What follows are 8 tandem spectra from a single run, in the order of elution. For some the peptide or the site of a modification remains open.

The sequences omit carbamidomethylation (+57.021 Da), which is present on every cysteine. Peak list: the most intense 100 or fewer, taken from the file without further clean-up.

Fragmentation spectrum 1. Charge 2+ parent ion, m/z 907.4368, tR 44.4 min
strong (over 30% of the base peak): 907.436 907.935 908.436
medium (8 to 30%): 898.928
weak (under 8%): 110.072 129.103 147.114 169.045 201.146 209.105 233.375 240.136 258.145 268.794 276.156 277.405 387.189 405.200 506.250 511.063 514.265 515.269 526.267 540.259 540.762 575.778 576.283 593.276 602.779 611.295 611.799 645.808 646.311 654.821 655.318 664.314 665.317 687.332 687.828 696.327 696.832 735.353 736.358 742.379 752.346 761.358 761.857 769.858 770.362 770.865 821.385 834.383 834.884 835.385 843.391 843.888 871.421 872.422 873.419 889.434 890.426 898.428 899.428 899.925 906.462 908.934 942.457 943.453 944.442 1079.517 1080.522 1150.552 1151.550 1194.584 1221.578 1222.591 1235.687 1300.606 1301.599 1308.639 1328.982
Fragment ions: [(907.935, "precursor++ iso1"), (907.436, "precursor++"), (908.436, "precursor++ iso2"), (898.928, "precursor-NH3++"), (514.265, "b4+"), (834.884, "b15++ iso1"), (899.428, "precursor-NH3++ iso1"), (908.934, "precursor++ iso3"), (834.383, "b15++"), (611.295, "b11++"), (898.428, "precursor-H2O++"), (575.778, "b10++"), (593.276, "y5+"), (872.422, "y8+"), (664.314, "y6+"), (761.358, "b14-NH3++"), (943.453, "y9+"), (769.858, "b14++"), (942.457, "b8+"), (276.156, "y2+"), (735.353, "y7+"), (835.385, "b15++ iso2"), (770.362, "b14++ iso1"), (110.072, "Imm-H"), (576.283, "b10++ iso1"), (506.250, "y4+"), (1150.552, "b10+"), (540.259, "b9++"), (899.925, "precursor-NH3++ iso2"), (871.421, "b7+"), (1079.517, "b9+"), (770.865, "b14++ iso2"), (611.799, "b11++ iso1"), (1151.550, "b10+ iso1"), (515.269, "b4+ iso1"), (540.762, "b9++ iso1"), (1080.522, "b9+ iso1"), (761.857, "b14-NH3++ iso1"), (1221.578, "b11+"), (742.379, "b6+"), (736.358, "y7+ iso1"), (654.821, "b12++"), (1300.606, "y12+"), (147.114, "y1+"), (258.145, "y2-H2O+"), (873.419, "y8+ iso1"), (646.311, "y6-H2O+"), (645.808, "b12-H2O++"), (696.832, "b13-NH3++"), (405.200, "y3+"), (387.189, "y3-H2O+"), (665.317, "y6+ iso1"), (655.318, "b12++ iso1"), (129.103, "y1-H2O+"), (209.105, "AH internal"), (1308.639, "b12+"), (696.327, "b13-H2O++"), (602.779, "b11-NH3++")]
Likeliest peptide: RELDVEEAHAASTEEK
How sure: 0.99
Intensity explained: 94% | From protein: m7GpppX diphosphatase (DCPS, Q96C86) | Taxon: Homo sapiens | Measured neutral mass: 1812.859 Da

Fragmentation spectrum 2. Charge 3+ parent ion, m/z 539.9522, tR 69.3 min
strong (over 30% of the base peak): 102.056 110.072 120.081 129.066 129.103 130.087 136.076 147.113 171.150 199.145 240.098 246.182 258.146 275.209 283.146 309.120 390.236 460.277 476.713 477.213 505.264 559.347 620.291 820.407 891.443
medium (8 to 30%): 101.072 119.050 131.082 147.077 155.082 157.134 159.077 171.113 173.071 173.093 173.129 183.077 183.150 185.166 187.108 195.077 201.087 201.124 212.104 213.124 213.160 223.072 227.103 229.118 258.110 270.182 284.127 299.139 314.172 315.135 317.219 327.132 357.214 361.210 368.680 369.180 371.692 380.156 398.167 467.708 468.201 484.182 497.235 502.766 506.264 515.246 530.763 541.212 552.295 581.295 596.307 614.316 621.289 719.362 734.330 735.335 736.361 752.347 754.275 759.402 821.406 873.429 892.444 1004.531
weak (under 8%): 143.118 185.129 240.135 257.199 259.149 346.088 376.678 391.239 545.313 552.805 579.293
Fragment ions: [(129.103, "y1-H2O+"), (147.113, "y1+"), (130.087, "y1-NH3+"), (240.098, "b2-H2O+"), (275.209, "y2+"), (505.264, "y4+"), (258.146, "SAV internal"), (891.443, "y8+"), (102.056, "a1+"), (820.407, "y7+"), (620.291, "y5+"), (390.236, "y3+"), (1004.531, "y9+"), (327.132, "b3-H2O+"), (736.361, "b14++"), (719.362, "y6+"), (398.167, "b4-H2O+"), (892.444, "y8+ iso1"), (270.182, "AVV internal"), (357.214, "SAVV internal"), (621.289, "y5+ iso1"), (497.235, "b5-H2O+"), (515.246, "b5+"), (614.316, "b6+"), (506.264, "y4+ iso1"), (821.406, "y7+ iso1"), (873.429, "y8-H2O+"), (552.295, "y10++"), (502.766, "y9++"), (187.108, "y3-NH3++"), (596.307, "b6-H2O+"), (258.110, "b2+"), (101.072, "Imm-Q"), (259.149, "SAV internal iso1"), (240.135, "SAV-H2O internal"), (257.199, "y2-H2O+"), (391.239, "y3+ iso1"), (346.088, "DN[Deamidated]D internal")]
Likeliest peptide: EQSAVVLATVDN[Deamidated]DKK
How sure: 0.99
Intensity explained: 44% | From protein: Regucalcin (RGN, Q15493) | Taxon: Homo sapiens | Measured neutral mass: 1616.835 Da

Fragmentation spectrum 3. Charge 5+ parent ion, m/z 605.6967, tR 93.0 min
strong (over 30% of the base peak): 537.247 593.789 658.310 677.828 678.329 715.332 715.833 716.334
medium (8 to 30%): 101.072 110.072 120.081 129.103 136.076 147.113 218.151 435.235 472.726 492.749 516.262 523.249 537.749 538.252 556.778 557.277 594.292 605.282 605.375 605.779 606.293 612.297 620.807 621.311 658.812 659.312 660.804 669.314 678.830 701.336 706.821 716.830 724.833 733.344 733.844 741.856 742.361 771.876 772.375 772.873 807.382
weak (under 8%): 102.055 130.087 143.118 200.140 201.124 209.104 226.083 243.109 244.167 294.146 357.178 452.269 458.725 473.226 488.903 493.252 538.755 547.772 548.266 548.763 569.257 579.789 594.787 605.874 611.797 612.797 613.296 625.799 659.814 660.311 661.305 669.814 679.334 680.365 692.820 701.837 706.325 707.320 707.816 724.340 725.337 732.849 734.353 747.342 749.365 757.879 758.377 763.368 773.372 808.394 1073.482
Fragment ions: [(715.332, "b11++"), (715.833, "b11++ iso1"), (677.828, "y12++"), (537.247, "b8++"), (658.310, "b10++"), (716.334, "b11++ iso2"), (678.329, "y12++ iso1"), (593.789, "b9++"), (537.749, "b8++ iso1"), (110.072, "Imm-H"), (658.812, "b10++ iso1"), (771.876, "b12++"), (733.344, "y13-NH3++"), (772.375, "b12++ iso1"), (669.314, "y12-NH3++"), (594.292, "b9++ iso1"), (556.778, "y10++"), (678.830, "y12++ iso2"), (612.297, "y11-NH3++"), (129.103, "y1-H2O+"), (136.076, "Imm-Y"), (101.072, "Imm-Q"), (147.113, "y1+"), (807.382, "b6+"), (538.252, "b8++ iso2"), (733.844, "y13-NH3++ iso1"), (218.151, "y2+"), (620.807, "y11++"), (492.749, "y9++"), (659.312, "b10++ iso2"), (472.726, "b7++"), (741.856, "y13++"), (716.830, "b11++ iso3"), (435.235, "y8++"), (557.277, "y10++ iso1"), (516.262, "b4+"), (621.311, "y11++ iso1"), (742.361, "y13++ iso1"), (706.821, "b11-NH3++"), (772.873, "b12++ iso2"), (669.814, "y12-NH3++ iso1"), (130.087, "y1-NH3+"), (548.266, "y10-NH3++"), (707.320, "b11-NH3++ iso1"), (102.055, "Imm-E"), (547.772, "y10-H2O++"), (706.325, "b11-H2O++"), (473.226, "b7++ iso1"), (679.334, "y12++ iso3"), (1073.482, "b8+"), (612.797, "y11-NH3++ iso1"), (659.814, "b10++ iso3"), (493.252, "y9++ iso1"), (707.816, "b11-NH3++ iso2"), (763.368, "b12-NH3++"), (732.849, "y13-H2O++"), (357.178, "IEN internal"), (243.109, "QN internal"), (611.797, "y11-H2O++"), (200.140, "y2-H2O+"), (538.755, "b8++ iso3"), (773.372, "b12++ iso3"), (201.124, "b3++"), (613.296, "y11-NH3++ iso2"), (209.104, "AH internal")]
Likeliest peptide: MRLDYQHEIENLQNQQDSERAAHAK
How sure: 0.99
Intensity explained: 80% | From protein: CAP-Gly domain-containing linker protein 1 (CLIP1, P30622) | Taxon: Homo sapiens | Measured neutral mass: 3023.447 Da

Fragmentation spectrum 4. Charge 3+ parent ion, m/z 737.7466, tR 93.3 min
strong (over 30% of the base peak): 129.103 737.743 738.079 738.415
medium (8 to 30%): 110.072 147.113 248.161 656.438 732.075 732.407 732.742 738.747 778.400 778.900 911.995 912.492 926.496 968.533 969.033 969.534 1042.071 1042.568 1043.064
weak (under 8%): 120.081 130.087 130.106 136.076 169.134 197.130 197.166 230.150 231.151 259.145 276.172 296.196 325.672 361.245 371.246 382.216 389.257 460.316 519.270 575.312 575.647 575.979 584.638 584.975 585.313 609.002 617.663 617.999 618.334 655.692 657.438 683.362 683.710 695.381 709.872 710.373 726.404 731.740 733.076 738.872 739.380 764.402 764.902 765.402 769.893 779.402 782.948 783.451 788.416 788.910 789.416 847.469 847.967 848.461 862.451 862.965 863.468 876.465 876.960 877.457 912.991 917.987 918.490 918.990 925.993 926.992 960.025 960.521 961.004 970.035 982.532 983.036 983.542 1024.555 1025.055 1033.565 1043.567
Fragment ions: [(129.103, "y1-H2O+"), (737.743, "precursor+++"), (969.033, "y17++ iso1"), (1042.568, "y18++ iso1"), (732.407, "precursor-NH3+++ iso1"), (968.533, "y17++"), (1043.064, "y18++ iso2"), (969.534, "y17++ iso2"), (248.161, "y2+"), (147.113, "y1+"), (1042.071, "y18++"), (912.492, "y16++ iso1"), (778.900, "b13++ iso1"), (732.075, "precursor-NH3+++"), (656.438, "y6+"), (926.496, "b16++ iso1"), (911.995, "y16++"), (778.400, "b13++"), (110.072, "Imm-H"), (732.742, "precursor-NH3+++ iso2"), (130.087, "y1-NH3+"), (912.991, "y16++ iso2"), (876.960, "b15++ iso1"), (847.967, "y15++ iso1"), (847.469, "y15++"), (925.993, "b16++"), (926.992, "b16++ iso2"), (120.081, "Imm-F"), (361.245, "y3+"), (848.461, "y15++ iso2"), (276.172, "b2+"), (296.196, "PVV internal"), (657.438, "y6+ iso1"), (733.076, "precursor-NH3+++ iso3"), (960.521, "y17-NH3++ iso1"), (1033.565, "y9-NH3+"), (460.316, "y4+"), (970.035, "y17++ iso3"), (1043.567, "y18++ iso3"), (783.451, "y14++ iso1"), (779.402, "b13++ iso2"), (230.150, "y2-H2O+"), (876.465, "b15++"), (960.025, "y17-NH3++"), (877.457, "b15++ iso2"), (782.948, "y14++"), (709.872, "b12++"), (130.106, "y1-H2O+ iso1"), (371.246, "b3-H2O+"), (710.373, "b12++ iso1"), (259.145, "b2-NH3+"), (731.740, "precursor-H2O+++"), (982.532, "b17++"), (769.893, "b13-NH3++"), (1024.555, "b18-NH3++"), (389.257, "b3+"), (1025.055, "b18-NH3++ iso1")]
Likeliest peptide: KFLEEATRVSQEHPVVLTK
How sure: 0.99
Intensity explained: 59% | From protein: Carbamoyl-phosphate synthase [ammonia], mitochondrial (CPS1, P31327) | Taxon: Homo sapiens | Measured neutral mass: 2210.218 Da

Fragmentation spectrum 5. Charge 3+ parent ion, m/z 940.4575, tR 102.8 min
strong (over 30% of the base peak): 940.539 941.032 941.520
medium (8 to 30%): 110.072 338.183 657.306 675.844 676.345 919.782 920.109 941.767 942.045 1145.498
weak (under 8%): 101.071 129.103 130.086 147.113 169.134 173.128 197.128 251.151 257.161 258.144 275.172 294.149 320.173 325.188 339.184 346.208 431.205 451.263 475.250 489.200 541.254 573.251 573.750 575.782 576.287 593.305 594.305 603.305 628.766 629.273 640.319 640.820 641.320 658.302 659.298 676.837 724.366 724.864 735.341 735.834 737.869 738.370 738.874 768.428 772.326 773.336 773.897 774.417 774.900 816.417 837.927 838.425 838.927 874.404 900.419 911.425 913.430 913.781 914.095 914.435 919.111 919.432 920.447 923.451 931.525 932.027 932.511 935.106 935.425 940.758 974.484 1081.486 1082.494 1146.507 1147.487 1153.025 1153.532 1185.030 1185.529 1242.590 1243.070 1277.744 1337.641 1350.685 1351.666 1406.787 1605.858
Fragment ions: [(338.183, "b3+"), (657.306, "y5+"), (110.072, "Imm-H"), (1145.498, "y9+"), (675.844, "b12++"), (676.345, "b12++ iso1"), (593.305, "y5-CH4SO+"), (320.173, "b3-H2O+"), (640.319, "b11++"), (1146.507, "y9+ iso1"), (129.103, "y1-H2O+"), (325.188, "PVQ internal"), (1350.685, "b12+"), (837.927, "b15++"), (1081.486, "y9-CH4SO+"), (640.820, "b11++ iso1"), (1082.494, "y9-CH4SO+ iso1"), (773.897, "b14++"), (147.113, "y1+"), (451.263, "b4+"), (130.086, "y1-NH3+"), (173.128, "a2+"), (838.425, "b15++ iso1"), (339.184, "b3+ iso1"), (594.305, "y5-CH4SO+ iso1"), (431.205, "y3+"), (1185.030, "y20++"), (838.927, "b15++ iso2"), (629.273, "y10-NH3++ iso1"), (101.071, "Imm-Q"), (641.320, "b11++ iso2"), (1185.529, "y20++ iso1"), (628.766, "y10-NH3++"), (573.251, "y9++"), (573.750, "y9++ iso1"), (724.864, "b13++ iso1"), (489.200, "PFED internal"), (919.111, "precursor-CH4SO+++"), (772.326, "y6+"), (735.341, "y12++"), (294.149, "y2+"), (724.366, "b13++"), (773.336, "y6+ iso1"), (541.254, "y9-CH4SO++")]
Likeliest peptide: SIHLSDERNLNAPVQPFEDPEHM[Oxidation]K
How sure: 0.99
Intensity explained: 31% | From protein: Prolow-density lipoprotein receptor-related protein 1 (LRP1, Q07954) | Taxon: Homo sapiens | Measured neutral mass: 2818.351 Da

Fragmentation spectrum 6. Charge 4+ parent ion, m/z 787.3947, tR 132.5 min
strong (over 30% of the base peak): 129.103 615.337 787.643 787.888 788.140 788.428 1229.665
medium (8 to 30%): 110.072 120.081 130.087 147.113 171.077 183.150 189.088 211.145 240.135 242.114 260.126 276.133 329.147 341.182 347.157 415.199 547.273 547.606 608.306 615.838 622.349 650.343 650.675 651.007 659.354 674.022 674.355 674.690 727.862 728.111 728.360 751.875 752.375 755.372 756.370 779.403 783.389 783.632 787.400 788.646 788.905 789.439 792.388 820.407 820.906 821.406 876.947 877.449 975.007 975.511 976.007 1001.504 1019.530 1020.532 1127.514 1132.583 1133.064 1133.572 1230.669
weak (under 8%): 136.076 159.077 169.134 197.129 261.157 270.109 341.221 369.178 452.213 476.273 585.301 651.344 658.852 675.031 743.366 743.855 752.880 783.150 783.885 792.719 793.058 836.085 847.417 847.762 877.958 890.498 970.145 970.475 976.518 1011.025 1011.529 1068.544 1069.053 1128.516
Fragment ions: [(129.103, "y1-H2O+"), (820.906, "y14++ iso1"), (120.081, "Imm-F"), (975.511, "y17++ iso1"), (976.007, "y17++ iso2"), (147.113, "y1+"), (240.135, "b2+"), (820.407, "y14++"), (110.072, "Imm-H"), (651.007, "y17+++ iso2"), (650.343, "y17+++"), (547.606, "y14+++ iso1"), (608.306, "b6+"), (650.675, "y17+++ iso1"), (752.375, "y13++ iso1"), (975.007, "y17++"), (821.406, "y14++ iso2"), (877.449, "y15++ iso1"), (130.087, "y1-NH3+"), (751.875, "y13++"), (674.022, "y18+++"), (547.273, "y14+++"), (755.372, "b7+"), (1001.504, "y9+"), (341.182, "KPD internal"), (756.370, "b7+ iso1"), (1127.514, "b10+"), (876.947, "y15++"), (341.221, "IGGL internal"), (369.178, "PDGV internal"), (452.213, "b4+"), (1128.516, "b10+ iso1"), (270.109, "PDG internal"), (651.344, "y17+++ iso3"), (743.366, "y13-NH3++"), (752.880, "y13++ iso2"), (877.958, "y15++ iso2")]
Likeliest peptide: [Gln->pyro-Glu]-QKPDGVFQEDAPVIHQEMIGGLRNNNEK
How sure: 0.99
Intensity explained: 34% | From protein: Complement C3 (C3, P01024) | Taxon: Homo sapiens | Measured neutral mass: 3145.550 Da

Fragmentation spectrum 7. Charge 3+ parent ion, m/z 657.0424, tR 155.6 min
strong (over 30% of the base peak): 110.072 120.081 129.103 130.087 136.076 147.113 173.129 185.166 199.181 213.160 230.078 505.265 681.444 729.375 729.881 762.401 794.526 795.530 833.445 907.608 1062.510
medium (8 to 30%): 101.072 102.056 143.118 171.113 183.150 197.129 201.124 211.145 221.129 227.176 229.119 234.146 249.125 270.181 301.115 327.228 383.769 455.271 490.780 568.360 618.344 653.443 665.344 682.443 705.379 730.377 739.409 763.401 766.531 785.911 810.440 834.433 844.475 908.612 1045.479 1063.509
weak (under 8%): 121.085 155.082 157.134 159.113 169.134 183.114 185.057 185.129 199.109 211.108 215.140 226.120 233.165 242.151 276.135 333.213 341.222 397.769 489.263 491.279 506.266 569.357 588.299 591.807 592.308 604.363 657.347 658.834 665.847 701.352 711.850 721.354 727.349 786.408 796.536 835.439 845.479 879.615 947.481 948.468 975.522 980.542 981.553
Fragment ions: [(794.526, "b7+"), (147.113, "y1+"), (795.530, "b7+ iso1"), (762.401, "y8+"), (129.103, "y1-H2O+"), (681.444, "b6+"), (1062.510, "y11+"), (505.265, "y5+"), (130.087, "y1-NH3+"), (907.608, "b8+"), (833.445, "y9+"), (763.401, "y8+ iso1"), (143.118, "a2+"), (908.612, "b8+ iso1"), (171.113, "b2+"), (234.146, "y2+"), (682.443, "b6+ iso1"), (705.379, "y7+"), (455.271, "b4+"), (618.344, "y6+"), (101.072, "Imm-Q"), (810.440, "b16-NH3++"), (1063.509, "y11+ iso1"), (766.531, "a7+"), (653.443, "a6+"), (301.115, "NN[Deamidated]A internal"), (568.360, "b5+"), (1045.479, "y11-NH3+"), (333.213, "y3+"), (796.536, "b7+ iso2"), (341.222, "b6++"), (397.769, "b7++"), (948.468, "y10+"), (879.615, "a8+"), (506.266, "y5+ iso1"), (588.299, "y12++"), (604.363, "b11++")]
Likeliest peptide: GLQRLLLINN[Deamidated]AGSLGDVSK
How sure: 0.65
Could also be: GLQRLLLIN[Deamidated]NAGSLGDVSK [0.35]
From protein: Sepiapterin reductase (SPR, P35270) | Taxon: Homo sapiens | Measured neutral mass: 1968.105 Da

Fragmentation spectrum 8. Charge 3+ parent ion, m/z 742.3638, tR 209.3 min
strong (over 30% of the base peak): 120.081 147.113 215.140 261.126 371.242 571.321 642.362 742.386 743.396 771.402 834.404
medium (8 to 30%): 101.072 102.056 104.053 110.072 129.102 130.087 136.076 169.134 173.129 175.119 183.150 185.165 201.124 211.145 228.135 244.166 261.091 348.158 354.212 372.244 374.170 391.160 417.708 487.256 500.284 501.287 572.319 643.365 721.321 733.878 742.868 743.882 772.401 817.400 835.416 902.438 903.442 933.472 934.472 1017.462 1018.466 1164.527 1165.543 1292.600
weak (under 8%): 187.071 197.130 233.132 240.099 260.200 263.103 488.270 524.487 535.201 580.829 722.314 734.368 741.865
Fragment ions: [(120.081, "Imm-F"), (642.362, "y6+"), (371.242, "y3+"), (771.402, "y7+"), (571.321, "y5+"), (834.404, "b7+"), (261.126, "b2+"), (902.438, "y8+"), (500.284, "y4+"), (1164.527, "y10+"), (1017.462, "y9+"), (374.170, "PFE internal"), (175.119, "y1+"), (772.401, "y7+ iso1"), (721.321, "b6+"), (201.124, "LS internal"), (903.442, "y8+ iso1"), (102.056, "Imm-E"), (261.091, "ME internal"), (1018.466, "y9+ iso1"), (348.158, "b3+"), (101.072, "Imm-Q"), (228.135, "VQ internal"), (173.129, "LS-CO internal"), (372.244, "y3+ iso1"), (487.256, "PFEL internal"), (354.212, "y3-NH3+"), (501.287, "y4+ iso1"), (643.365, "y6+ iso1"), (933.472, "b8+"), (391.160, "QFD internal"), (817.400, "y14++"), (1292.600, "y11+"), (104.053, "Imm-M"), (233.132, "a2+"), (263.103, "FD internal"), (197.130, "b2-CH4SO+")]
Likeliest peptide: M[Oxidation]LSPFELVQFDMEAAEPVR
How sure: 0.99
Intensity explained: 63% | From protein: Long-chain fatty acid transport protein 5 (SLC27A5, Q9Y2P5) | Taxon: Homo sapiens | Measured neutral mass: 2224.070 Da

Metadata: The sample comes from Homo sapiens. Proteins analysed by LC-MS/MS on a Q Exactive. Sample conditions: method: Q Exactive, LC-MS/MS. Enzyme: trypsin. The spectra were recorded with HCD fragmentation.